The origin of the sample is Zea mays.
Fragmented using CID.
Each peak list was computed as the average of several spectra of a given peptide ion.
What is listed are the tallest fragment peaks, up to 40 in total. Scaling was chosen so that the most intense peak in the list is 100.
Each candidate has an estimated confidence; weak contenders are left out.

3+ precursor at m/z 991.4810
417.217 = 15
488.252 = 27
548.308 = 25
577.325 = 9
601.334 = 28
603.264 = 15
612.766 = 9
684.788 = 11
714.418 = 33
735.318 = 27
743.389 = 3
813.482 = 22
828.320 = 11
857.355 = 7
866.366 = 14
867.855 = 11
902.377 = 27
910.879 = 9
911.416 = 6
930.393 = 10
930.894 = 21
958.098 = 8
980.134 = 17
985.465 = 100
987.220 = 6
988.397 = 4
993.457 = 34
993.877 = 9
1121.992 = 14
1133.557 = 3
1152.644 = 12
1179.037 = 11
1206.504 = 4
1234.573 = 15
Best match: W[Oxidation]NHSEGTPQVAYTFDAGPNAVLIAQNR
Confidence: fairly high, 90%
Elemental formula: C131H194N38O42 | Calculated mass: 2971.4213 Da | Bond coverage: 9 of 26 | Order not shown by the fragments: W1-T7, P8-T13, F14-A16, P18-A20, Q25-R27
Assigned peaks: 417.217 [y3], 488.252 [y4], 548.308 [y10++], 601.334 [y5], 603.264 [b11-H2O++], 684.788 [b12-H2O++], 714.418 [y6], 735.318 [b13-H2O++], 743.389 [y14++], 813.482 [y7], 828.320 [b7], 866.366 [b15-H2O++], 902.377 [b16-NH3++], 910.879 [b16++], 930.393 [b17-H2O++], 930.894 [b17-NH3++], 985.465 [p-H2O+++], 1152.644 [y11], 1206.504 [b11-NH3], 1234.573 [b23-NH3++]